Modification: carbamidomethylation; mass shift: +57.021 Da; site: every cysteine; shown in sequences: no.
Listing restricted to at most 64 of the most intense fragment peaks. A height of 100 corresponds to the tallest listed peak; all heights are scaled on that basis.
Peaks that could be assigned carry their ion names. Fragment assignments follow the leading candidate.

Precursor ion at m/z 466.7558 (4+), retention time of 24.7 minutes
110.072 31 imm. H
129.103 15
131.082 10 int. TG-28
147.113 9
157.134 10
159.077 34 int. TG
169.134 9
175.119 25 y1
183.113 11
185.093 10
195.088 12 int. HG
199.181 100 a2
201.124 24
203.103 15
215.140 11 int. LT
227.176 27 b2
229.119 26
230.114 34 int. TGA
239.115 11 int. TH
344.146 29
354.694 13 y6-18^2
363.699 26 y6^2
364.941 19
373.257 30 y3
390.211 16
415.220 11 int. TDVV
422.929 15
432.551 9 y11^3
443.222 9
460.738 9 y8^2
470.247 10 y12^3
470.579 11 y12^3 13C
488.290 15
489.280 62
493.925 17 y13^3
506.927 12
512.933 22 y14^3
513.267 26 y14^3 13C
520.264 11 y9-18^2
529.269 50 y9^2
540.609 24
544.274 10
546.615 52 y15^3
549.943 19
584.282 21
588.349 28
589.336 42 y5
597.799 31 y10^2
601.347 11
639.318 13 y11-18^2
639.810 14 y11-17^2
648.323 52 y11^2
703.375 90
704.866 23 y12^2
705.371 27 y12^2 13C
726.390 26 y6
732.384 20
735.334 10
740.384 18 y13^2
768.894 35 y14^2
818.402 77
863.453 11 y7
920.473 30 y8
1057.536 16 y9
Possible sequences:
1) LLTGAITHHGHHTDVVR | 99%
Mods: none | Elemental formula: C81H130N28O23 | Observed mass: 1862.994 Da | Order not fixed by the main ion series: T13-D14

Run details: In terms of species, the sample is from Homo sapiens. The experiment used HCD for fragmentation.